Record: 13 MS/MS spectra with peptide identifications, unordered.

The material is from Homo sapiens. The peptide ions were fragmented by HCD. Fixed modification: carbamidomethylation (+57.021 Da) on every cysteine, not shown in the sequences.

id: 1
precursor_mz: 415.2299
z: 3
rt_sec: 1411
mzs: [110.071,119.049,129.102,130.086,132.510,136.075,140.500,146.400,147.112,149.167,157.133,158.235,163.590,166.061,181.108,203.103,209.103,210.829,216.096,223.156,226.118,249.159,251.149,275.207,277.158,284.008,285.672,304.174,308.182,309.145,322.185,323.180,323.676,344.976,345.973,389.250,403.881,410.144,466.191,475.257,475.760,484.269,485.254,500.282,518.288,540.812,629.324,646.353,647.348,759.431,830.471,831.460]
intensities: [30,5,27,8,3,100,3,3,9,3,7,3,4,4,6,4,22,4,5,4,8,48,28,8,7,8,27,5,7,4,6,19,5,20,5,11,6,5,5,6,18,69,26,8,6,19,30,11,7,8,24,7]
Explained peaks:
y1 +K 147.112
y2 +K 275.207
y3 +N 389.250
y4 +E 518.288
y5 +Q 646.353
y5++ 323.676
y6 +I 759.431
y7 +A 830.471
y8++ +H 484.269
y8+++ 323.180
y9++ +L 540.812
b2 +YL 277.158
b4 +HA 485.254
y1-H2O 129.102
y1-NH3 130.086
y4-H2O 500.282
y5-NH3 629.324
y8-H2O++ 475.257
y8-NH3++ 475.760
a2 249.159
int. HA-CO 181.108
int. HA 209.103
int. LH-CO 223.156
int. LH 251.149
int. LHA 322.185
imm H 110.071
imm Y 136.075
Suggested sequence: YLHAIQENKK, probability 0.99
Intensity explained: 78%; Source protein: Small integral membrane protein 8 (SMIM8, Q96KF7)

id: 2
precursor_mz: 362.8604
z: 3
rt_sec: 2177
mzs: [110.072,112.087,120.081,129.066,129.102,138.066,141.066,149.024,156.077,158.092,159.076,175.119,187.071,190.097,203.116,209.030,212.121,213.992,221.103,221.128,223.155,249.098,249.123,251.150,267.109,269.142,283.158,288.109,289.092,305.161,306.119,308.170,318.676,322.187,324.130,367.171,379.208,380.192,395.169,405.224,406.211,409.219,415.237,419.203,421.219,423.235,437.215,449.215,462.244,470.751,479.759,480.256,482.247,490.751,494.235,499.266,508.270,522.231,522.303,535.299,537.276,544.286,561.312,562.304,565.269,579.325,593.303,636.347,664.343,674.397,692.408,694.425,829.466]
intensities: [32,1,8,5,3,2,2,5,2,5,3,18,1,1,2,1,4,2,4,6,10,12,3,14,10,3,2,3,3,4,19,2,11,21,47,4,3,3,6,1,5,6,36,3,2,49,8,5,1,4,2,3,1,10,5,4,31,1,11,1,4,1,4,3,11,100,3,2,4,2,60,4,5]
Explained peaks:
y1 +R 175.119
y2 +F 322.187
y3 +T 423.235
y3++ 212.121
y4 +V 522.303
y5 +G 579.325
y6 +L 692.408
y7 +H 829.466
y7++ 415.237
y8++ +E 479.759
y9++ +G 508.270
b2 +AG 129.066
b4 +EH 395.169
b6 +LG 565.269
b7 +V 664.343
y1-NH3 158.092
y2-NH3 305.161
y3-H2O 405.224
y3-NH3 406.211
y3-H2O++ 203.116
y5-H2O 561.312
y6-H2O 674.397
y8-H2O++ 470.751
y9-H2O++ 499.266
a4 367.171
a6 537.276
a7 636.347
int. GE-CO 159.076
int. GE 187.071
int. TF-CO 221.128
int. HL-CO 223.155
int. EH-H2O 249.098
int. TF 249.123
int. HL 251.150
int. EH 267.109
int. GEH-H2O 306.119
int. HLG 308.170
int. GEH 324.130
int. EHL 380.192
int. GEHL 437.215
imm H 110.072
imm R-NH3 112.087
imm F 120.081
y8++ M+1 480.256
Suggested sequence: AGEHLGVTFR, probability 0.99
Intensity explained: 86%; Source protein: MAGUK p55 subfamily member 2 (MPP2, Q14168)

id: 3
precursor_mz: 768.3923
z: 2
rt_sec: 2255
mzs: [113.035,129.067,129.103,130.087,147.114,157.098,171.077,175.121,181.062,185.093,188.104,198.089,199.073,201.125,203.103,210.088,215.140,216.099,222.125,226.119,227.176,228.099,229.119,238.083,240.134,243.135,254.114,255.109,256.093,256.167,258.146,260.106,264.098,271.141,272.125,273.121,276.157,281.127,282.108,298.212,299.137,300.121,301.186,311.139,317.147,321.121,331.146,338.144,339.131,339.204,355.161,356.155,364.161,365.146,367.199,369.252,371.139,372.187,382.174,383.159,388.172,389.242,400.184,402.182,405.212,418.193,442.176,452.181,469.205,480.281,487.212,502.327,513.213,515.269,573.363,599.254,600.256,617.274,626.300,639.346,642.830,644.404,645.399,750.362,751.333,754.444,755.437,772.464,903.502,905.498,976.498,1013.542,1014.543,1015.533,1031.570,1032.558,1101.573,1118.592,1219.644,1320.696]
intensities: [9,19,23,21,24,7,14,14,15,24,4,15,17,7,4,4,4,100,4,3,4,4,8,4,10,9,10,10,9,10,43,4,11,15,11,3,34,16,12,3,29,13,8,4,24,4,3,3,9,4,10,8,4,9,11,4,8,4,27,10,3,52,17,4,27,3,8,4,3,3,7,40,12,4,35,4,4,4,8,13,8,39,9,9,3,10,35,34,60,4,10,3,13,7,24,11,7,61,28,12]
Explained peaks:
y1 +K 147.114
y2 +E 276.157
y3 +L 389.242
y4 +L 502.327
y5 +A 573.363
y6 +A 644.404
y7 +Q 772.464
y8 +M 903.502
y9 +Q 1031.570
y10 +S 1118.592
y11 +T 1219.644
y12 +T 1320.696
b2 +TN 216.099
b3 +T 317.147
b4 +T 418.193
y1-H2O 129.103
y1-NH3 130.087
y2-H2O 258.146
y7-H2O 754.444
y7-NH3 755.437
y9-H2O 1013.542
y9-NH3 1014.543
y10-NH3 1101.573
b2-H2O 198.089
b2-NH3 199.073
b3-H2O 299.137
b3-NH3 300.121
b4-H2O 400.184
b5-H2O 487.212
a2 188.104
int. TT-H2O 185.093
int. TT 203.103
int. LE-CO 215.140
int. LL 227.176
int. LE 243.135
int. AAL 256.167
int. QM 260.106
int. QAA 271.141
int. ALL 298.212
int. MQA 331.146
int. AALL 369.252
int. MQAA 402.182
Suggested sequence: TNTTSQMQAALLEK, probability 0.99
Intensity explained: 65%; Source protein: EMILIN-1 (EMILIN1, Q9Y6C2)

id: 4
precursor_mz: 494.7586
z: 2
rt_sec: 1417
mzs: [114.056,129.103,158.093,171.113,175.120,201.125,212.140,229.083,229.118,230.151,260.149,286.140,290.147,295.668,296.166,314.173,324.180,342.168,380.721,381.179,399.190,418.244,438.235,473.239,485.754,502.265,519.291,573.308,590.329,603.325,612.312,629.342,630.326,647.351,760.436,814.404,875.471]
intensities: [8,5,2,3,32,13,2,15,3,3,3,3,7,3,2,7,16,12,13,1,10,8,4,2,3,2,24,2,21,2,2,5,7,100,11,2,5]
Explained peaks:
y1 +R 175.120
y2 +D 290.147
y3 +K 418.244
y4 +T 519.291
y4++ 260.149
y5 +A 590.329
y5++ 295.668
y6 +G 647.351
y6++ 324.180
y7 +L 760.436
y7++ 380.721
y8 +D 875.471
y8++ 438.235
b1 +[Acetyl]-A 114.056
b2 +D 229.083
b3 +L 342.168
b4 +G 399.190
b8 814.404
y1-NH3 158.093
y4-NH3 502.265
y5-NH3 573.308
y6-H2O 629.342
y6-NH3 630.326
b4-H2O 381.179
a3 314.173
prec-H2O++ 485.754
int. LG 171.113
int. DL-CO 201.125
int. TK-H2O 212.140
int. DL 229.118
int. TK 230.151
int. DLG 286.140
Suggested sequence: [Acetyl]-ADLGATKDR, probability 0.99
Intensity explained: 96%; Source protein: EMILIN-1 (EMILIN1, Q9Y6C2)

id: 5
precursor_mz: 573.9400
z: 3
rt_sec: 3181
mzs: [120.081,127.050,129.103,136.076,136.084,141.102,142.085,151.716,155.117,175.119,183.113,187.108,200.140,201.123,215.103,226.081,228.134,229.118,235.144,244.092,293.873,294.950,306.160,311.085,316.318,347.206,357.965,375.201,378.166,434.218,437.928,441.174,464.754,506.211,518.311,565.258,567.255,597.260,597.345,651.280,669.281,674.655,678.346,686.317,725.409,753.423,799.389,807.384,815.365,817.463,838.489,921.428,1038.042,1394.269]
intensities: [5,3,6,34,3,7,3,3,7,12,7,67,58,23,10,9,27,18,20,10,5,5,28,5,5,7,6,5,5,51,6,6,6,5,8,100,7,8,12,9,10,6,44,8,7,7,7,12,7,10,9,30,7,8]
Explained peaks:
y1 +R 175.119
y2 +M 306.160
y3 +Q 434.218
y4 +M 565.258
y5 +L 678.346
y6 +E 807.384
y7 +N 921.428
b2 +NI 228.134
b7 686.317
b8 +I 799.389
b6-H2O 597.260
b7-NH3 669.281
a2 200.140
int. DQ 244.092
Suggested sequence: NIGDQSAINELMQMR, probability 0.90
Intensity explained: 51%; Source protein: Signal recognition particle subunit SRP68 (SRP68, Q9UHB9)

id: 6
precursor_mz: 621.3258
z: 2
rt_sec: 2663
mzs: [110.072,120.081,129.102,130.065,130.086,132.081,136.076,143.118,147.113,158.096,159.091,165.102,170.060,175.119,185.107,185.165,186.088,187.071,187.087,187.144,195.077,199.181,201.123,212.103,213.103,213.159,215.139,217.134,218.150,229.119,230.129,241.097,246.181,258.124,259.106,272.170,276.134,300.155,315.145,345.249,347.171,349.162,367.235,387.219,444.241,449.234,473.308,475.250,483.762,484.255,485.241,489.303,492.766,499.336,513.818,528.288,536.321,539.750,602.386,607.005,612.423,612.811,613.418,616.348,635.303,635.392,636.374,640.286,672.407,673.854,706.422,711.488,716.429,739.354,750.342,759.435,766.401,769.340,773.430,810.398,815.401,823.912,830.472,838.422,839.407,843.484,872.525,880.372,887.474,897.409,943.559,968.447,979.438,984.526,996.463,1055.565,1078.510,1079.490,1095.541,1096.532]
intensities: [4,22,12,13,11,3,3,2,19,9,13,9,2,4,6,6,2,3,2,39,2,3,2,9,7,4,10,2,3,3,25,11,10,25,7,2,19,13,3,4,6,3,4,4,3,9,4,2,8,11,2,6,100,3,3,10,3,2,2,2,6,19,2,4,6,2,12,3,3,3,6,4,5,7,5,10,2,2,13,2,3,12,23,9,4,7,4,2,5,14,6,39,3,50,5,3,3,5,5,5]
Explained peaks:
y1 +K 147.113
y2 +V 246.181
y3 +V 345.249
y4 +Q 473.308
y5 +Y 636.374
y6 +H 773.430
y6++ 387.219
y7 +N 887.474
y7++ 444.241
y8 +P 984.526
y8++ 492.766
y9 +A 1055.565
y9++ 528.288
b2 +WA 258.124
b6 769.340
b7 +Q 897.409
b8 +V 996.463
b9 +V 1095.541
y1-H2O 129.102
y1-NH3 130.086
y8-NH3++ 484.255
b7-NH3 880.372
b8-NH3 979.438
b9-NH3 1078.510
a2 230.129
prec-NH3++ 612.811
int. PN 212.103
int. PNH 349.162
int. PNHYQ 640.286
int. PNHYQV 739.354
imm H 110.072
imm Y 136.076
imm W 159.091
Suggested sequence: WAPNHYQVVK, probability 0.99
Intensity explained: 48%; Source protein: Solute carrier family 15 member 1 (SLC15A1, P46059)

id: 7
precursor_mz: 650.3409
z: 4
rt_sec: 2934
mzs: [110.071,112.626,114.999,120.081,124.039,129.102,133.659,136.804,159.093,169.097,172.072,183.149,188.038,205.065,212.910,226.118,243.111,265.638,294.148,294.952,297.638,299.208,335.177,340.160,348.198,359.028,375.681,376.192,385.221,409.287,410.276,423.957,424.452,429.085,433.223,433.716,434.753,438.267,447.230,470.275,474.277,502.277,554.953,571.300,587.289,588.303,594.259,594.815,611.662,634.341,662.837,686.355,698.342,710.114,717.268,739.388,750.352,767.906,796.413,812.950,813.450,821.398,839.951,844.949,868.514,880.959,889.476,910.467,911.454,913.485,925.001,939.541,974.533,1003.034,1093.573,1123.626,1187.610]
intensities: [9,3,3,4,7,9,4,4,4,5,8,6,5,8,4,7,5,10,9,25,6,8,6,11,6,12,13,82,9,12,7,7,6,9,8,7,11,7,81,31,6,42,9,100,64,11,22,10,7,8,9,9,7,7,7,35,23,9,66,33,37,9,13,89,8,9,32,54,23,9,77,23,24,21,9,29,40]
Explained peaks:
y4 376.192
y5 +A 447.230
y6 +M[Oxidation] 594.259
y6++ 297.638
y8 +VG 750.352
y8++ 375.681
y9 +A 821.398
y13 1187.610
y14++ +H 662.837
y16++ +PL 767.906
y18++ +PG 844.949
b6 571.300
b8 +PA 739.388
b9 +G 796.413
b10 +N 910.467
b18++ 839.951
b19++ +V 889.476
b20++ +A 925.001
b21++ +V 974.533
b22++ +G 1003.034
y6-CH4SO++ 265.638
y7-CH4SO 587.289
y8-CH4SO 686.355
y11-CH4SO 913.485
y13-CH4SO 1123.626
y18-CH4SO++ 812.950
b2-NH3 169.097
b3-NH3 226.118
b19-NH3++ 880.959
prec-CH4SO++++ 634.341
int. GN 172.072
int. GM[Oxidation] 205.065
int. PAGN 340.160
int. PLGVA 438.267
int. PGPLH 502.277
imm H 110.071
imm W 159.093
y18-CH4SO++ M+1 813.450
Suggested sequence: KGGAWAPAGNPGPLHPLGVAVGM[Oxidation]AGSGR, probability 0.99
Intensity explained: 76%

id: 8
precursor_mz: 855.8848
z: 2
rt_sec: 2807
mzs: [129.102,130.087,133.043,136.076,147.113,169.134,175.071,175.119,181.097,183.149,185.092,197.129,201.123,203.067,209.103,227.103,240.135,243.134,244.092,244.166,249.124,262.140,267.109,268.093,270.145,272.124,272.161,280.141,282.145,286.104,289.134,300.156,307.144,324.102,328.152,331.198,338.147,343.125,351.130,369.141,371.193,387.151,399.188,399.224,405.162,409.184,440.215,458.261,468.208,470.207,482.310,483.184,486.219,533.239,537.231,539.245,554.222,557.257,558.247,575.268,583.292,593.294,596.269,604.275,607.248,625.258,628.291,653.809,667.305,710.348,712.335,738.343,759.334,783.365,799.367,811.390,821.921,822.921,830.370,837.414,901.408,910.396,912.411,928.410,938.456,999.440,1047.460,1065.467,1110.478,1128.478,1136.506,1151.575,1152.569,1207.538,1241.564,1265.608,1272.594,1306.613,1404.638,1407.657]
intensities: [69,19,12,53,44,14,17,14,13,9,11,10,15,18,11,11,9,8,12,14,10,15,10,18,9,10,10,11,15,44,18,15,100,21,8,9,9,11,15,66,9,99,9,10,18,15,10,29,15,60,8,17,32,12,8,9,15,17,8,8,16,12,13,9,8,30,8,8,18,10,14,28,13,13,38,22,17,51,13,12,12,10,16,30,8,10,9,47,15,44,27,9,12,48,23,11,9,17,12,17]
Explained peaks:
y1 +K 147.113
y2 +C 307.144
y3 +Y 470.207
y4 +I 583.292
y5 +E 712.335
y6 +S 799.367
y7 +E 928.410
y8 +H 1065.467
y8++ 533.239
y9 +A 1136.506
y10 +A 1207.538
y10++ 604.275
y11 +V 1306.613
y11++ 653.809
y12 +T 1407.657
b2 +DS 203.067
b4 +TT 405.162
b6 +VA 575.268
b8 +AH 783.365
b9 +E 912.411
b10 +S 999.440
b11 +E 1128.478
b12 +I 1241.564
b13 +Y 1404.638
y1-H2O 129.102
y1-NH3 130.087
y2-H2O 289.134
y7-H2O 910.396
y8-H2O 1047.460
b3-H2O 286.104
b4-H2O 387.151
b5-H2O 486.219
b6-H2O 557.257
b7-H2O 628.291
b11-H2O 1110.478
a2 175.071
int. TV 201.123
int. AH 209.103
int. EI 243.134
int. HE 267.109
int. TVA 272.161
int. AAH 280.141
int. YC 324.102
int. AHE 338.147
int. AAHE 409.184
int. HESE 483.184
imm C(cam) 133.043
imm Y 136.076
Suggested sequence: DSTTVAAHESEIYCK, probability 0.99
Intensity explained: 61%; Source protein: Cysteine and glycine-rich protein 3 (CSRP3, P50461)

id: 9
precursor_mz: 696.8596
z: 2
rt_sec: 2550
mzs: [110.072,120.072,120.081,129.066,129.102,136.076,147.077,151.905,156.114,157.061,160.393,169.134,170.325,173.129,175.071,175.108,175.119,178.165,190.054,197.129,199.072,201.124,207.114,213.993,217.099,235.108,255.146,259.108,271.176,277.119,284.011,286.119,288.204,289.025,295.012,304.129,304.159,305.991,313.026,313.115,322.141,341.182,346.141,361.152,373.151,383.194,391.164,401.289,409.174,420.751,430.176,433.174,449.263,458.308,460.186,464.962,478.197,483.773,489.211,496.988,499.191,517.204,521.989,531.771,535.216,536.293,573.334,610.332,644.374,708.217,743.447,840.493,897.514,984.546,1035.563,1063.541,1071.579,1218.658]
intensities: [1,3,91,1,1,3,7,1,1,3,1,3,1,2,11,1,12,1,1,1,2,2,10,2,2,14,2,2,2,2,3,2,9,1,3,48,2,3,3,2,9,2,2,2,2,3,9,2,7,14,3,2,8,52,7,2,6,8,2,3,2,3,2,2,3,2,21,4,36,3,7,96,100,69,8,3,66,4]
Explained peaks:
y1 +R 175.119
y2 +I 288.204
y3 +I 401.289
y4 +G 458.308
y5 +D 573.334
y6 +A 644.374
y7 +V 743.447
y8 +P 840.493
y8++ 420.751
y9 +G 897.514
y9++ 449.263
y10 +S 984.546
y11 +S 1071.579
y11++ 536.293
y12 +F 1218.658
b2 +SS 175.071
b3 +F 322.141
b4 +S 409.174
y2-NH3 271.176
y10-H2O++ 483.773
b2-H2O 157.061
b3-H2O 304.129
b4-H2O 391.164
b5-H2O 478.197
b6-H2O 535.216
a2 147.077
int. PV-CO 169.134
int. PV 197.129
int. SF-CO 207.114
int. SF-H2O 217.099
int. SF 235.108
int. SGPV 341.182
int. PVAD 383.194
imm F 120.081
Suggested sequence: SSFSSGPVADGIIR, probability 0.99
Intensity explained: 88%; Source protein: Protein sprouty homolog 2 (SPRY2, O43597)

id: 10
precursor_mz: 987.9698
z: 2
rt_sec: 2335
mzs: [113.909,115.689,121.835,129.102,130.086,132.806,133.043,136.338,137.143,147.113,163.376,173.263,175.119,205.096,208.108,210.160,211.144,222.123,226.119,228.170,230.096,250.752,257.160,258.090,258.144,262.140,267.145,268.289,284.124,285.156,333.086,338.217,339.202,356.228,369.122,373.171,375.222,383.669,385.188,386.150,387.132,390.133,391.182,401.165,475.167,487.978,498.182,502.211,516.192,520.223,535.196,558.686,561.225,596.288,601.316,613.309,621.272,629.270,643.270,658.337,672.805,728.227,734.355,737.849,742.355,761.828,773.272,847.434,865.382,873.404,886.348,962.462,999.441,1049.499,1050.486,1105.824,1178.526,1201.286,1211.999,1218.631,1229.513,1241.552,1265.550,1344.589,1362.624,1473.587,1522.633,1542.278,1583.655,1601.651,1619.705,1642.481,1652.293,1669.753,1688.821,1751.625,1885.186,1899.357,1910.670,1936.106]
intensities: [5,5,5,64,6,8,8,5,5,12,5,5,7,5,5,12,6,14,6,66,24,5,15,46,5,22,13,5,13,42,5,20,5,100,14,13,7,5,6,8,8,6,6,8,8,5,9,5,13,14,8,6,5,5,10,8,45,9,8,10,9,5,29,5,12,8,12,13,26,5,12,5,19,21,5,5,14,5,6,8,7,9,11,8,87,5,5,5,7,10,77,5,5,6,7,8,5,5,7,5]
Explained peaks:
y1 +K 147.113
y2 +D 262.140
y3 +E 391.182
y4 +E 520.223
y5 +T 621.272
y6 +I 734.355
y7 +I 847.434
y8 +D 962.462
y9 +S 1049.499
y10 +E 1178.526
y12 +PS 1362.624
y13 +C 1522.633
y13++ 761.828
y14 +P 1619.705
b2 +VK 228.170
b3 +Q 356.228
b5 +PC 613.309
y1-H2O 129.102
y1-NH3 130.086
y3-H2O 373.171
y4-H2O 502.211
y12-H2O++ 672.805
y15-H2O++ 865.382
b2-H2O 210.160
b2-NH3 211.144
b3-H2O 338.217
b3-NH3 339.202
b5-NH3 596.288
int. QP 226.119
int. PC-CO 230.096
int. KQ 257.160
int. PC 258.090
int. QPC 386.150
int. PSES 401.165
int. TEED 475.167
int. PSESD 516.192
imm C(cam) 133.043
Suggested sequence: VKQPCPSESDIITEEDK, probability 0.99
Intensity explained: 63%; Source protein: PC4 and SFRS1-interacting protein (PSIP1, O75475)

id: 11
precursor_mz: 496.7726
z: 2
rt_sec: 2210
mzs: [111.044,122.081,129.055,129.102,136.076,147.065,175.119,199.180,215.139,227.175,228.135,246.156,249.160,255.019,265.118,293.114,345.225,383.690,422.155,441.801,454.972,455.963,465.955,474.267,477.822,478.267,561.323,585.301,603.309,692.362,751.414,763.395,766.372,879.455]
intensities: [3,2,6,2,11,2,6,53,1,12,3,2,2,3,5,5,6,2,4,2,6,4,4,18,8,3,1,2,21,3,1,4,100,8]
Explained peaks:
y1 +R 175.119
y2 +A 246.156
y3 +V 345.225
y4 +E 474.267
y5 +E 603.309
y6 +Y 766.372
y6++ 383.690
y7 +I 879.455
b2 +LI 227.175
y5-H2O 585.301
a2 199.180
int. YE-CO 265.118
int. YE 293.114
int. YEE 422.155
imm Y 136.076
Suggested sequence: LIYEEVAR, probability 0.99
Intensity explained: 81%; Source protein: MAGUK p55 subfamily member 2 (MPP2, Q14168)

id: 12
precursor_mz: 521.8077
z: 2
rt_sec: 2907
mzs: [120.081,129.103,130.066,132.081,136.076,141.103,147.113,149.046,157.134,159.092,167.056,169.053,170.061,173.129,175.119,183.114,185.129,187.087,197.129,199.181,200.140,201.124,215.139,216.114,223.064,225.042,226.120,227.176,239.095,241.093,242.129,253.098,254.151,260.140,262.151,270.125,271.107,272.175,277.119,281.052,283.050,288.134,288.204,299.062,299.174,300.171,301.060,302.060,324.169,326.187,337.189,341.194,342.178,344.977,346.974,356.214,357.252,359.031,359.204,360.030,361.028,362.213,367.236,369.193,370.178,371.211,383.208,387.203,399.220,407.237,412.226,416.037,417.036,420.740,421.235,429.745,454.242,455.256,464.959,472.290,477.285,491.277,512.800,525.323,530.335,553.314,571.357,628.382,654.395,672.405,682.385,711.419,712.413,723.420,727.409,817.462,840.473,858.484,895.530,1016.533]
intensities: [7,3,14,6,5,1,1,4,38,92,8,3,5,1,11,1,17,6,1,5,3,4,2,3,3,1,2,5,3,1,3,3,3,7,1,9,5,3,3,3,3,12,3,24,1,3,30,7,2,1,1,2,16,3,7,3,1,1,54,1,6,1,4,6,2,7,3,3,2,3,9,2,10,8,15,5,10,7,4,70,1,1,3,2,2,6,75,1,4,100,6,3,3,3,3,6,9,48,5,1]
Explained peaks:
y1 +R 175.119
y2 +S 262.151
y3 +P 359.204
y4 +L 472.290
y5 +V 571.357
y6 +T 672.405
y7 +W 858.484
y7++ 429.745
b2 +AL 185.129
b3 +W 371.211
y3-H2O 341.194
y3-NH3 342.178
y6-H2O 654.395
y7-H2O 840.473
y7-H2O++ 420.740
y7-NH3++ 421.235
y8-H2O++ 477.285
b4-H2O 454.242
b5-H2O 553.314
a2 157.134
prec-H2O++ 512.800
int. TV-CO 173.129
int. TV-H2O 183.114
int. TV 201.124
int. WT-CO 260.140
int. WT-H2O 270.125
int. LW-CO 272.175
int. WT 288.134
int. LW 300.171
int. WTV-H2O 369.193
int. WTV 387.203
imm W 159.092
Suggested sequence: ALWTVLPSR, probability 0.99
Intensity explained: 69%; Source protein: UDP-GalNAc:beta-1,3-N-acetylgalactosaminyltransferase 1 (B3GALNT1, O75752)

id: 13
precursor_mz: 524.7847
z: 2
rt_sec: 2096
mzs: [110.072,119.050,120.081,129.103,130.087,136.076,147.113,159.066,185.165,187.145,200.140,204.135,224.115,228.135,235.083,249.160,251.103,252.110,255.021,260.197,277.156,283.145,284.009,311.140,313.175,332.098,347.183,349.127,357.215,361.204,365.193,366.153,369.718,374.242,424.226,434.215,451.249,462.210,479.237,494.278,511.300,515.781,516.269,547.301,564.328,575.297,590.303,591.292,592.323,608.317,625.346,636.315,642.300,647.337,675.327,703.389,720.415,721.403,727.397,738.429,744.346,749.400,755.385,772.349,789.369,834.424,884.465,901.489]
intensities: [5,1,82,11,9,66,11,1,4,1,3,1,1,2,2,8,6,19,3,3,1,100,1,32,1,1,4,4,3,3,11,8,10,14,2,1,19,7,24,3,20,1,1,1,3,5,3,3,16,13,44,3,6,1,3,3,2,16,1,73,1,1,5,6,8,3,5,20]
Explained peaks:
y1 +K 147.113
y2 +I 260.197
y3 +N 374.242
y4 +H 511.300
y5 +N 625.346
y5++ 313.175
y6 +I 738.429
y6++ 369.718
y7 +Y 901.489
y7++ 451.249
b2 +FY 311.140
b3 +I 424.226
b5 +NH 675.327
b6 +N 789.369
y1-H2O 129.103
y1-NH3 130.087
y3-NH3 357.215
y4-NH3 494.278
y5-NH3 608.317
y6-NH3 721.403
y6-NH3++ 361.204
y7-NH3 884.465
b6-NH3 772.349
a2 283.145
prec-H2O++ 515.781
prec-NH3++ 516.269
int. IN-CO 200.140
int. NH-CO 224.115
int. IN 228.135
int. YI-CO 249.160
int. NH 252.110
int. YI 277.156
int. INH 365.193
int. NHN 366.153
int. INHN 479.237
imm H 110.072
imm F 120.081
imm Y 136.076
Suggested sequence: FYINHNIK, probability 0.99
Intensity explained: 87%; Source protein: E3 ubiquitin-protein ligase NEDD4 (NEDD4, P46934)